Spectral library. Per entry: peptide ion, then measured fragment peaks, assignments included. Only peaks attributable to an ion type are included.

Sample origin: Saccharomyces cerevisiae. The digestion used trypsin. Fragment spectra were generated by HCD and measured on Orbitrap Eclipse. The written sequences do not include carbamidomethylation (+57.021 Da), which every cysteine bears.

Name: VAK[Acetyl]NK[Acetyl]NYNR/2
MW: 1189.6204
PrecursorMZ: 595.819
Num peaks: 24
126.092 636 imm. K(ac)-NH3
143.118 219 a2
171.113 134 b2
175.120 126 y1
242.151 115 int AK[Acetyl]
285.157 129 int K[Acetyl]N
289.163 112 y2
341.219 199 b3
356.194 38 int AK[Acetyl]N
452.226 154 y3
455.263 87 b4
502.253 85 y7-NH3^2+
510.766 194 y7^2+
537.772 53 y8-NH3^2+
546.284 42 y8^2+
549.243 49 y4-NH3
566.270 337 y4
719.349 39 y5-NH3
736.375 353 y5
833.392 143 y6-NH3
850.418 999 y6
1003.497 61 y7-NH3
1020.524 504 y7
1091.560 216 y8
Reliability: fairly confident